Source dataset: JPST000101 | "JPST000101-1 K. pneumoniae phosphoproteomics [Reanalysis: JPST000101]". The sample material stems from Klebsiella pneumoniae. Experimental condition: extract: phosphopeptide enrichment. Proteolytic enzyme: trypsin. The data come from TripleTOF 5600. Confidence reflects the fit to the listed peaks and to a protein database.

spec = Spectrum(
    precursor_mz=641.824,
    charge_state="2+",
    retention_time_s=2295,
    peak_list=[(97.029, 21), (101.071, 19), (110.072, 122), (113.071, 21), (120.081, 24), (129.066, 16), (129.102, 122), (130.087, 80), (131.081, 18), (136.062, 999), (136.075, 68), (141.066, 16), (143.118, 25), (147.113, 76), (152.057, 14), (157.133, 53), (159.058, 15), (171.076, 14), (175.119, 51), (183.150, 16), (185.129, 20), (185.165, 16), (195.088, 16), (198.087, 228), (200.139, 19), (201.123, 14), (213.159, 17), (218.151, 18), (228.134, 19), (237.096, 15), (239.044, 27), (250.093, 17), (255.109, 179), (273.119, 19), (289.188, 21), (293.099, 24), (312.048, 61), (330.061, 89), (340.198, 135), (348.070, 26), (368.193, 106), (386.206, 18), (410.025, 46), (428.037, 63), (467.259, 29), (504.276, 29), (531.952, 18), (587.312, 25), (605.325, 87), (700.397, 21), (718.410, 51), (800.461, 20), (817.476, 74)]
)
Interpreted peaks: 147.113 (y1), 218.151 (y2), 289.188 (y3), 504.276 (y6), 605.325 (y7), 718.410 (y8), 817.476 (y9), 239.044 (b2), 129.102 (y1-18), 130.087 (y1-17), 200.139 (y2-18), 201.123 (y2-17), 587.312 (y7-18), 700.397 (y8-18), 800.461 (y9-17), 141.066 (b2-98), 198.087 (b3-98), 255.109 (b4-98), 368.193 (b5-98), 467.259 (b6-98), 228.134 (internal-GGI)
Leading candidate: S(ph)AGGIVLTGSAAAK, secure
Formula: C51H92N15O21P; Share of listed intensity explained: 38%; Cleavages seen: 8 of 13; Organism: Klebsiella pneumoniae